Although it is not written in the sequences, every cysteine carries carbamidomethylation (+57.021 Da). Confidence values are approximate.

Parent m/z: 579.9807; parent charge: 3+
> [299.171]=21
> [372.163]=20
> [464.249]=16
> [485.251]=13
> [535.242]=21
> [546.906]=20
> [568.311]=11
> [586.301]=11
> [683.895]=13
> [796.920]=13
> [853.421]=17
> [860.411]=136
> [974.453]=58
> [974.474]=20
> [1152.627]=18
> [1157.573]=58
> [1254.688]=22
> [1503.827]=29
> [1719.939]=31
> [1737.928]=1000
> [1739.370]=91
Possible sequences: {"FSHITPSTQQHLK[hydroxyisobutyryl]K": "35%"}
Precursor neutral mass: 1736.920 Da
Peak identities:
mz,ion
372.163,b3
485.251,b4
568.311,y9-NH3^2+
586.301,b5
683.895,y11^2+
853.421,b8-H2O
1152.627,y9
1503.827,y12
1737.928,parent

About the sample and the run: organism=Mus musculus. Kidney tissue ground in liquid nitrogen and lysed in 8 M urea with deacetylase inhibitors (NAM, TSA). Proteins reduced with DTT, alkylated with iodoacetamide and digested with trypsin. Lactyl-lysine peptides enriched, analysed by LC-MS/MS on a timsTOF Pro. Cleaved with trypsin. Note that the instrument was timsTOF Pro. Where isotope peaks gave a fragment's charge, it was converted to its singly charged m/z.